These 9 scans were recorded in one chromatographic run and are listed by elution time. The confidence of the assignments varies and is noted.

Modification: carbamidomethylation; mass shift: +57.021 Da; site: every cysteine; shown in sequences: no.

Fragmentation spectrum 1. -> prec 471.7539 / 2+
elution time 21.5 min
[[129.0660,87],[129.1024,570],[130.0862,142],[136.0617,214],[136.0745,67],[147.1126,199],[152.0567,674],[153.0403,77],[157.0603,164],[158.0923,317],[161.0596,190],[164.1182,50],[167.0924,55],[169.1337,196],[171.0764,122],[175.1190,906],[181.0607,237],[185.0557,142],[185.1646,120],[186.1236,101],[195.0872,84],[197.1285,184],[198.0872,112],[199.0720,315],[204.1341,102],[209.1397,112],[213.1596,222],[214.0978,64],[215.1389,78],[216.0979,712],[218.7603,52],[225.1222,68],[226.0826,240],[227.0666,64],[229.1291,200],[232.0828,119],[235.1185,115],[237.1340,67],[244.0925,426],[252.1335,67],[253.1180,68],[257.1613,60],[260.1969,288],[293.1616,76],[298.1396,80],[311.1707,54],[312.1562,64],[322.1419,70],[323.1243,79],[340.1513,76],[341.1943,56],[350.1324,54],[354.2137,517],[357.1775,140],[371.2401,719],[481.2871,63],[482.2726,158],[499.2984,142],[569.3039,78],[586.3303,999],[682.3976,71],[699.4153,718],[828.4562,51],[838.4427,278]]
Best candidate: NELSQPVR (confidence 99%)
Error: +0.2 ppm
Explained intensity: 52%
Backbone bonds with an ion: 6 of 7
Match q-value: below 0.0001
Neutral mass: 941.493 Da
Fragment assignments: y1-NH3 at 158.0923, int PV-CO at 169.1337, y1 at 175.1190, int PV at 197.1285, a2 at 216.0979, b2-H2O at 226.0826, b2-NH3 at 227.0666, b2 at 244.0925, y2-NH3 at 257.1613, b3-NH3 at 340.1513, y3-NH3 at 354.2137, b3 at 357.1775, y3 at 371.2401, y4-H2O at 481.2871, y4-NH3 at 482.2726, y4 at 499.2984, y5-NH3 at 569.3039, y5 at 586.3303, y6 at 699.4153, y7 at 828.4562

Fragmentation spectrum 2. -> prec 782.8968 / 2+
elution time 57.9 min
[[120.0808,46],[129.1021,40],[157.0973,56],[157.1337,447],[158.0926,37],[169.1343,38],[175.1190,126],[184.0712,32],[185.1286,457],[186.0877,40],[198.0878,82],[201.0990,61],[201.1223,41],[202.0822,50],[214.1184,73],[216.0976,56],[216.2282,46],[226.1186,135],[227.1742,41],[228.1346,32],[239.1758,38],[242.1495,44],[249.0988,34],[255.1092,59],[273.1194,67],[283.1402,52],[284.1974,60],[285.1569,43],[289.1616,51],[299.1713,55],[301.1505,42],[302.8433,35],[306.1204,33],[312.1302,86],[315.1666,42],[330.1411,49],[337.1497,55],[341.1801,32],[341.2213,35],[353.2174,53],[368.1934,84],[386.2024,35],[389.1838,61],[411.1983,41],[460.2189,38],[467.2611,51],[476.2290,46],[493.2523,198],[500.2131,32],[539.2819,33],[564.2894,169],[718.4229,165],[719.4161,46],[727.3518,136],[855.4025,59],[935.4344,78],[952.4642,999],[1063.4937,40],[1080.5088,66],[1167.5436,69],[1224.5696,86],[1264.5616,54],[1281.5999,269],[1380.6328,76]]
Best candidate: ALVGGSQPQYAGFNR (confidence 99%)
Error: -0.2 ppm
Explained intensity: 75%
Backbone bonds with an ion: 11 of 14
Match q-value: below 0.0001
Neutral mass: 1563.779 Da
Fragment assignments: immonium F at 120.0808, int VG-CO at 129.1021, int VG at 157.0973, a2 at 157.1337, y1-NH3 at 158.0926, y1 at 175.1190, int GGS-H2O at 184.0712, b2 at 185.1286, int SQ-H2O at 198.0878, int GGS at 202.0822, int VGG at 214.1184, int SQ at 216.0976, int QP at 226.1186, int GSQ-H2O at 255.1092, int GSQ at 273.1194, b3 at 284.1974, y2 at 289.1616, int VGGS at 301.1505, int GGSQ at 330.1411, b4 at 341.2213, int PQY at 389.1838, int PQYA at 460.2189, b6-H2O at 467.2611, y4-NH3 at 476.2290, y4 at 493.2523, y5 at 564.2894, y6 at 727.3518, y7 at 855.4025, y8-NH3 at 935.4344, y8 at 952.4642, y9-NH3 at 1063.4937, y10 at 1167.5436, y11 at 1224.5696, y12-NH3 at 1264.5616, y12 at 1281.5999

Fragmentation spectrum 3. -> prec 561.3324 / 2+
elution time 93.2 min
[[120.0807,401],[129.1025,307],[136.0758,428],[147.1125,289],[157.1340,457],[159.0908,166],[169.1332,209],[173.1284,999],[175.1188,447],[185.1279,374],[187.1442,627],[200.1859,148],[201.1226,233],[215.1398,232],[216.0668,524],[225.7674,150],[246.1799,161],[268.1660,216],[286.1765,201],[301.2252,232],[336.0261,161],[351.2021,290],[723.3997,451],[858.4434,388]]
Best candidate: LATIASTLGFK (confidence 99%)
Error: +0.9 ppm
Explained intensity: 37%
Backbone bonds with an ion: 5 of 10
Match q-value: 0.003
Neutral mass: 1120.650 Da
Fragment assignments: immonium F at 120.0807, y1-H2O at 129.1025, y1 at 147.1125, a2 at 157.1340, b2 at 185.1279, b3-H2O at 268.1660, b3 at 286.1765, y3 at 351.2021, y7 at 723.3997

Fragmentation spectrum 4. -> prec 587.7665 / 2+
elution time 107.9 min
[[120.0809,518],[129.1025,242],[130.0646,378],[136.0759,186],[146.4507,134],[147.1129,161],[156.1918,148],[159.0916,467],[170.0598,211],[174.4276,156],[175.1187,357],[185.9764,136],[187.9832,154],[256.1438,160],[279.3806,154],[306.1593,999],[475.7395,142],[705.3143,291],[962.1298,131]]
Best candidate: WPWHFDMR (confidence 90%)
Error: +0.5 ppm
Explained intensity: 54%
Backbone bonds with an ion: 3 of 7
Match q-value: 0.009
Neutral mass: 1173.518 Da
Fragment assignments: immonium F at 120.0809, immonium W at 159.0916, y1 at 175.1187, a2 at 256.1438, y2 at 306.1593, y5 at 705.3143

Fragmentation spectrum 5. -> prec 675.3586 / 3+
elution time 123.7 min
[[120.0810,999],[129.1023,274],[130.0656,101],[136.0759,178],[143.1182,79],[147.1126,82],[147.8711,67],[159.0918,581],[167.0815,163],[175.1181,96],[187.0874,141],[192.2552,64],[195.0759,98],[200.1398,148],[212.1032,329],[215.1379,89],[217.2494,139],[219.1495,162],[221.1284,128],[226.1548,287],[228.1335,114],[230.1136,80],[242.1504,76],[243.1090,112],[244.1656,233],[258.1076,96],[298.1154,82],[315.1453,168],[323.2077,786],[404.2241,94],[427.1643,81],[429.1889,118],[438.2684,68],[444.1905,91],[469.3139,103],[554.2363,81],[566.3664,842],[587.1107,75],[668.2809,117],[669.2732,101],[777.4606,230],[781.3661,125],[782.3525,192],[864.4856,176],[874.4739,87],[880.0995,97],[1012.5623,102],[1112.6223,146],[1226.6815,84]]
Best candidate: QEWQNLLTFSPNPPKPK (confidence 99%)
Error: +0.6 ppm
Explained intensity: 75%
Backbone bonds with an ion: 9 of 16
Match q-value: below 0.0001
Neutral mass: 2023.054 Da
Fragment assignments: immonium F at 120.0810, y1-H2O at 129.1023, y1 at 147.1126, immonium W at 159.0918, int NL-CO at 200.1398, int PN at 212.1032, int LT at 215.1379, y2-H2O at 226.1548, int NL at 228.1335, a2 at 230.1136, int QN at 243.1090, y2 at 244.1656, b2 at 258.1076, int WQ at 315.1453, int PPK at 323.2077, b3-NH3 at 427.1643, int WQN at 429.1889, b3 at 444.1905, y4 at 469.3139, b4-H2O at 554.2363, y5 at 566.3664, b5-H2O at 668.2809, y7 at 777.4606, b6-H2O at 781.3661, b6-NH3 at 782.3525, y8 at 864.4856, y10 at 1112.6223

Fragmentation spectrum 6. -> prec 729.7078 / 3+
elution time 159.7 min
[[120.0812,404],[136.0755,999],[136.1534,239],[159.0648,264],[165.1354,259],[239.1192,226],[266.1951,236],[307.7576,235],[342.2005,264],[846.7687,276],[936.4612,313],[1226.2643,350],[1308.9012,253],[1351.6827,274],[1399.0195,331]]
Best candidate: LDLLFSAASAYVYNNQIER (confidence 60%) / something unlisted (confidence 40%)
Neutral mass: 2186.102 Da
Fragment assignments: immonium F at 120.0812, immonium Y at 136.0755, b3 at 342.2005, y7 at 936.4612

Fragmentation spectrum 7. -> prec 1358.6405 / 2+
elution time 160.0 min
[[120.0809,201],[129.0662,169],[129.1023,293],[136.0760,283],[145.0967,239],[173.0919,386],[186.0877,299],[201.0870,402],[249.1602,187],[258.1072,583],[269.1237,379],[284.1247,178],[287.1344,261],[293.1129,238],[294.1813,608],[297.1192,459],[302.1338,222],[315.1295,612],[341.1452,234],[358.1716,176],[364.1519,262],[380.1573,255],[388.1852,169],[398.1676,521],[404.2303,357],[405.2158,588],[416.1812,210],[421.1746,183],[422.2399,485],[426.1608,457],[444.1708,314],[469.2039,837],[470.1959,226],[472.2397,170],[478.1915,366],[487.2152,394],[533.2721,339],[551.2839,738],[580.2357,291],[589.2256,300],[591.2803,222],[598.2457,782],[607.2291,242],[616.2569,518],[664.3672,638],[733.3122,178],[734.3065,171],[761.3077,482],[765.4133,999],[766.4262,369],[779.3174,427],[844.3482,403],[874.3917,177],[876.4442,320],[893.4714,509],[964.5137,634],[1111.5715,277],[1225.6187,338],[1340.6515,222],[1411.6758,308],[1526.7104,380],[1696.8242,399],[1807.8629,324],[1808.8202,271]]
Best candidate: TAEGGAEYIQGIDADNFAQTLEQFK (confidence 99%)
Error: +0.0 ppm
Explained intensity: 76%
Backbone bonds with an ion: 19 of 24
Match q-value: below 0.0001
Neutral mass: 2715.266 Da
Fragment assignments: immonium F at 120.0809, int GA at 129.0662, y1-H2O at 129.1023, immonium Y at 136.0760, a2 at 145.0967, b2 at 173.0919, int QG at 186.0877, int AE at 201.0870, int EQ at 258.1072, b3-H2O at 284.1247, int EY at 293.1129, y2 at 294.1813, b3 at 302.1338, int AEGG at 315.1295, b4-H2O at 341.1452, int AEY at 364.1519, a5 at 388.1852, b5-H2O at 398.1676, y3-H2O at 404.2303, y3-NH3 at 405.2158, b5 at 416.1812, int GAEY at 421.1746, y3 at 422.2399, b6-H2O at 469.2039, int QTLE at 472.2397, b6 at 487.2152, y4-H2O at 533.2721, y4 at 551.2839, b7-H2O at 598.2457, b7 at 616.2569, y5 at 664.3672, b8-H2O at 761.3077, y6 at 765.4133, b8 at 779.3174, b9-H2O at 874.3917, y7-NH3 at 876.4442, y7 at 893.4714, y8 at 964.5137, y9 at 1111.5715, y10 at 1225.6187, y11 at 1340.6515, y12 at 1411.6758, y13 at 1526.7104, y15 at 1696.8242, y16-NH3 at 1807.8629

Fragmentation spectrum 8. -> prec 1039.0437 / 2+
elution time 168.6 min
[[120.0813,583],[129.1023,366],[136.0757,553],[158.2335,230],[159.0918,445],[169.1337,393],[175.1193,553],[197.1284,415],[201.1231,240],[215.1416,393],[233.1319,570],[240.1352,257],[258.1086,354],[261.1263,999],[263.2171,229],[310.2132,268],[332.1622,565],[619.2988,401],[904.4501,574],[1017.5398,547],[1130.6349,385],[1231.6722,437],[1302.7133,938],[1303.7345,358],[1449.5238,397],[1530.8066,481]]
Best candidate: M[+15.9949]LASQEVATLITALGCGIGR (confidence 99%)
Error: +1.0 ppm
Explained intensity: 61%
Backbone bonds with an ion: 10 of 19
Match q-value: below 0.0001
Neutral mass: 2076.073 Da
Fragment assignments: y1 at 175.1193, b2-CH4SO at 197.1284, a2 at 233.1319, int QE at 258.1086, b2 at 261.1263, b3 at 332.1622, y6 at 619.2988, y9 at 904.4501, y10 at 1017.5398, y11 at 1130.6349, y12 at 1231.6722, y13 at 1302.7133, y15 at 1530.8066

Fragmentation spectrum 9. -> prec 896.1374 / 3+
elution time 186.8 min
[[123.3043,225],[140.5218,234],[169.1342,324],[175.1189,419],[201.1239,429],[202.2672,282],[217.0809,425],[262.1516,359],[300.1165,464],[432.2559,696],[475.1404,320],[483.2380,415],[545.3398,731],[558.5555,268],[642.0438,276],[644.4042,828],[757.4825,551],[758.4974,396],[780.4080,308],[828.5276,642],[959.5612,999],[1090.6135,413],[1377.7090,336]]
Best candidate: LMHTPTVLTDTVADTMMALVLAVSR (confidence 99%)
Error: +0.0 ppm
Explained intensity: 73%
Backbone bonds with an ion: 12 of 24
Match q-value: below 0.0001
Neutral mass: 2685.390 Da
Fragment assignments: y1 at 175.1189, int TV at 201.1239, int TD at 217.0809, y2 at 262.1516, y4 at 432.2559, b4 at 483.2380, y5 at 545.3398, y6 at 644.4042, y7 at 757.4825, b7 at 780.4080, y8 at 828.5276, y9 at 959.5612, y10 at 1090.6135, y13 at 1377.7090

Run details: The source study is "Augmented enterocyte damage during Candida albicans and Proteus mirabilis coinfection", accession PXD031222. Species in the dataset: Candida albicans and Proteus mirabilis HI4320. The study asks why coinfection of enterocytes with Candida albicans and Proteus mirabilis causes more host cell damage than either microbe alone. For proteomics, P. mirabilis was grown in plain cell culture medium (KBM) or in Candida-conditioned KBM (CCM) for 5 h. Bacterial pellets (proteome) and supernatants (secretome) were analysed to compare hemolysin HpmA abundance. Conditions of this sample: strain: HI4320; medium: KBM cell culture medium; treatment: none (unconditioned medium); time: 5 h. Protease used: trypsin. Note that the instrument was Q Exactive HF.